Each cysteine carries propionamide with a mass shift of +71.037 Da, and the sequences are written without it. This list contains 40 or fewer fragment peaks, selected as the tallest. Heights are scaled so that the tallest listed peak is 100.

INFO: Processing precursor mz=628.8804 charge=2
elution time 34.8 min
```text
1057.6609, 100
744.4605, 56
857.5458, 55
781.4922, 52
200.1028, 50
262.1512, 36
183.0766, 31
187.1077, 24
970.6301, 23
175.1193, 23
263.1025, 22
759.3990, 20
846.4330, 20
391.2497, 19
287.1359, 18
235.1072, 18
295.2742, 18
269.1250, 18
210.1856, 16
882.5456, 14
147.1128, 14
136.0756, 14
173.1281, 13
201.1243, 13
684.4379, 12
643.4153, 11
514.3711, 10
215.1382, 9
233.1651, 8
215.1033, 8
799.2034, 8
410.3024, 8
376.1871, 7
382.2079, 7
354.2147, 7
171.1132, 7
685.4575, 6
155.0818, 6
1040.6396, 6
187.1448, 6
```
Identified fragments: 175.1193 = y(1), 514.3711 = y(4), 643.4153 = y(5), 744.4605 = y(6), 857.5458 = y(7), 970.6301 = y(8), 1057.6609 = y(9), 200.1028 = b(2), 287.1359 = b(3), 1040.6396 = y(9)-NH3, 183.0766 = b(2)-NH3, 269.1250 = b(3)-H2O, 382.2079 = b(4)-H2O, 173.1281 = internal-SL-CO, 187.1448 = internal-LT-CO, 201.1243 = internal-SL, 215.1382 = internal-LT
Likeliest peptide: AQSLLTELILR, confident
Mods: none | Formula: C56H101N15O17 | Calculated mass: 1255.7500 Da | Precursor error: -3.0 ppm | Matched intensity: 55% | Bonds covered: 7 of 10 | Observed mass: 1255.746 Da | Order not shown by the fragments: A1-Q2

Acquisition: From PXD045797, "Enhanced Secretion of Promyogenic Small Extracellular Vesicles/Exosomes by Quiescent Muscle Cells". In terms of species, the sample is from Mus musculus. Conditions of this sample: strain: C2C12A2 myoblast subclone; material: small extracellular vesicles (exosomes) from culture supernatant; extract: ultracentrifugation exosome pellet, SDS-PAGE in-gel trypsin digest. The peptides result from digestion with trypsin. Instrument = Orbitrap Exploris 240; fragmentation = HCD.